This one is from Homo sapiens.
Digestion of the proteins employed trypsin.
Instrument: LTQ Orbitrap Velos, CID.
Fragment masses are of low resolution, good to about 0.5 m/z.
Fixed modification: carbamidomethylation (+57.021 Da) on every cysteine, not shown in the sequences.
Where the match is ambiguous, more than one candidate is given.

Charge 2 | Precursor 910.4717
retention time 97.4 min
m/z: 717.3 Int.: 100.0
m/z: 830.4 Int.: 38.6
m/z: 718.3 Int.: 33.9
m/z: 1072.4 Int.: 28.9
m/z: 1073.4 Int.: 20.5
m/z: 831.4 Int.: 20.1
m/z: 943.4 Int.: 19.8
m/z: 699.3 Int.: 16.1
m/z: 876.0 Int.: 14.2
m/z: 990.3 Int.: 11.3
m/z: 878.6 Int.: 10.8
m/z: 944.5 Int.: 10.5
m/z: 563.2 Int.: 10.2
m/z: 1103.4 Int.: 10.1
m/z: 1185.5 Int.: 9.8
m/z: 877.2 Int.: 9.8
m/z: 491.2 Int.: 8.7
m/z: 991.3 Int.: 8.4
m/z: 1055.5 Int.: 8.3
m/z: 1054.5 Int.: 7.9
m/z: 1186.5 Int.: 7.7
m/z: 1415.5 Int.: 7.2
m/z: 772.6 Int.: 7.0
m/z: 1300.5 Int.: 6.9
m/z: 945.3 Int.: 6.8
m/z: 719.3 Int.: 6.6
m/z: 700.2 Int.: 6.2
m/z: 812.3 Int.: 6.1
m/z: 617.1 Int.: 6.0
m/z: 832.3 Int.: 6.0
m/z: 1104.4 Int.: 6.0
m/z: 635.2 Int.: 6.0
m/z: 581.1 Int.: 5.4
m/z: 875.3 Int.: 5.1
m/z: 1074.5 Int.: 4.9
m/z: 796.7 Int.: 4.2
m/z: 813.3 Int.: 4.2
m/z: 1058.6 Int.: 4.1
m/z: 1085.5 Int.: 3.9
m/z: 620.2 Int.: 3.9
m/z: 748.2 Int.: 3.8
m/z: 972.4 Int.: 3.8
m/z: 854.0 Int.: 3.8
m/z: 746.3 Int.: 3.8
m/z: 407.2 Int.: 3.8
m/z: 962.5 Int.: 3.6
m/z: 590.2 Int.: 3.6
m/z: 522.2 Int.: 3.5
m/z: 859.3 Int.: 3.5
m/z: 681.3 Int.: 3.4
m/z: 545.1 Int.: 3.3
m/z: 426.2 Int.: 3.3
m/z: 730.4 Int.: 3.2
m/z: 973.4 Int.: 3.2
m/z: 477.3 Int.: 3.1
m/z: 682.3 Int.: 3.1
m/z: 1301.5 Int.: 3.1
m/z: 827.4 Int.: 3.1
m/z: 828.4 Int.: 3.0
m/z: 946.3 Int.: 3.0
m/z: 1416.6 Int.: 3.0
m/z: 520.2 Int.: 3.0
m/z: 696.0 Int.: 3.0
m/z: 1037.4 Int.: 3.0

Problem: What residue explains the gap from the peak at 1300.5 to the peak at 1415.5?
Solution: Spacing 115.0 -> aspartate (D), residue mass 115.0.

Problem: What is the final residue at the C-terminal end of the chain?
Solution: Lysine [K].

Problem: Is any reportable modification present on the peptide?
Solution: Yes. To be listed: a heavy SILAC label on K16.

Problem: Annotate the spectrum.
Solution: {"491.2": "y(4)", "620.2": "y(5) +E", "717.3": "y(6) +P", "830.4": "y(7) +L", "943.4": "y(8) +L", "1072.4": "y(9) +E", "1185.5": "y(10) +I", "1300.5": "y(11) +D", "1415.5": "y(12) +D", "854.0": "y(15)^2+ +YGA", "520.2": "b(5)", "635.2": "b(6) +D", "748.2": "b(7) +I", "877.2": "b(8) +E", "990.3": "b(9) +L", "1103.4": "b(10) +L", "812.3": "y(7)-H2O", "1054.5": "y(9)-H2O", "1055.5": "y(9)-NH3", "617.1": "b(6)-H2O", "859.3": "b(8)-H2O", "972.4": "b(9)-H2O", "1085.5": "b(10)-H2O", "699.3": "y(6)-H2O or y(12)-H2O^2+", "718.3": "y(6) isotope", "831.4": "y(7) isotope", "944.5": "y(8) isotope", "991.3": "b(9) isotope", "1073.4": "y(9) isotope", "1104.4": "b(10) isotope", "1186.5": "y(10) isotope", "1416.6": "y(12) isotope"}

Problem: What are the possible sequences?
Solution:
1. IYGADDIELLPEAQHK(+8.01)	confident